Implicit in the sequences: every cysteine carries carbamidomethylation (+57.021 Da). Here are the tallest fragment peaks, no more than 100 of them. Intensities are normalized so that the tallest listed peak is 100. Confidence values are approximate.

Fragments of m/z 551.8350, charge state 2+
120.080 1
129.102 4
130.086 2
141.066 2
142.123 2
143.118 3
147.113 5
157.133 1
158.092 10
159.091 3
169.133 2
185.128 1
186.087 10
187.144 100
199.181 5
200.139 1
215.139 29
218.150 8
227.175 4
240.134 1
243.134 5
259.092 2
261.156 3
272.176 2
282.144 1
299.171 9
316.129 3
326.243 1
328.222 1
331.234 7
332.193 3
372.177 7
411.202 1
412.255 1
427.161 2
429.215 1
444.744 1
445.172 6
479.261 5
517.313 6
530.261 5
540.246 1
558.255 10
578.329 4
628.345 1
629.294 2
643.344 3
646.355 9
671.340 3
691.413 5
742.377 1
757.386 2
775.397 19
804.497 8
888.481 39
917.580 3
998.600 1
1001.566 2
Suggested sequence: NAILLVFANK
Probability: 99%
Elemental formula: C52H87N13O13 | Mass error: +0.7 ppm | Matched intensity: 19% | Bond coverage: 8 of 9 | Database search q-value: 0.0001 | Protein match: ADP-ribosylation factor (EHI_073470, C4LXL1) | Neutral mass: 1101.655 Da
Fragment ions: {"F immonium": 120.080, "y1-18": 129.102, "y1-17": 130.086, "y1": 147.113, "a2": 158.092, "b2": 186.087, "y2": 261.156, "b3-17": 282.144, "b3": 299.171, "y3": 332.193, "b4": 412.255, "y4": 479.261, "y5": 578.329, "y6": 691.413, "y7": 804.497, "y8": 917.580}
Probable co-eluting peptide: TLLEEWIAK/2 at m/z 551.81, with b2 215.139, y2 218.150, b3 328.222, y3 331.234, y4 517.313, y5 646.355, y6 775.397, y7 888.481, y8 1001.566

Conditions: The sample was taken from Entamoeba histolytica HM-1:IMSS. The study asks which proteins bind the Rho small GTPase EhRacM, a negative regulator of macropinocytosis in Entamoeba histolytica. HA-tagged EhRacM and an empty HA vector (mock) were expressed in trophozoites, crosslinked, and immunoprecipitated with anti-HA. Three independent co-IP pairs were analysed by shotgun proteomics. Experimental condition: strain: HM-1:IMSS; material: trophozoites; genotype: empty vector (pEhEx-HA mock); treatment: DSP crosslinking; medium: BIS medium; extract: anti-HA co-immunoprecipitation eluate. The enzyme used for digestion was trypsin. Mass spectrometer used: Orbitrap Fusion Lumos.